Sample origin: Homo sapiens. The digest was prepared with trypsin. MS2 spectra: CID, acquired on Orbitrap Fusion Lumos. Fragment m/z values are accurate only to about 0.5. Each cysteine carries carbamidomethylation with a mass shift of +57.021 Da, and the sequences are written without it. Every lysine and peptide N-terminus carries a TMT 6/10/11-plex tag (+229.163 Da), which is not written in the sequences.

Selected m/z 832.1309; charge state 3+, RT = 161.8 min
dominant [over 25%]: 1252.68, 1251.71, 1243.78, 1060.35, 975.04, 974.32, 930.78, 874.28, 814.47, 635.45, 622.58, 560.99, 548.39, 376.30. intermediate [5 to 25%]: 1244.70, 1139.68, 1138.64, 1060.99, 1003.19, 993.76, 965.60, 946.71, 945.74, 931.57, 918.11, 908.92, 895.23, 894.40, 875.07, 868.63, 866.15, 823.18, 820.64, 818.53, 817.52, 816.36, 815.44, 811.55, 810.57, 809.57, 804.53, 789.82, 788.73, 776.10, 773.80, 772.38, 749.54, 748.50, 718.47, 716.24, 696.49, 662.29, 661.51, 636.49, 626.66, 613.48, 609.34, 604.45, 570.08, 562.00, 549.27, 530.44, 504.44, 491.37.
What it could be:
  FDGIFESLLPIN[Deamidated]GLLSGDK: 0.95
Elemental formula: C110[13C]8H186N22[15N]2O34; Theoretical neutral mass: 2493.3772 Da; Precursor error: -2.6 ppm; Cleavages seen: 9 of 18; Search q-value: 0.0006; Protein: Epidermal growth factor receptor substrate 15-like 1 (EPS15L1, Q9UBC2); Neutral mass: 2493.371 Da; Residues whose order the peaks leave open: F1-F5, E6-L8, P10-G13
Labelled peaks: {"y1": 376.30, "y2": 491.37, "y3": 548.39, "y10++": 622.58, "b9++": 626.66, "y4": 635.45, "y4 iso1": 636.49, "y5": 748.50, "y5 iso1": 749.54, "b5": 809.57, "b13++": 817.52, "b14++": 874.28, "b15++": 930.78, "b16++": 974.32, "b18++": 1060.35, "b8": 1138.64, "b8 iso1": 1139.68, "y10": 1243.78, "y10 iso1": 1244.70, "b9": 1251.71, "b9 iso1": 1252.68}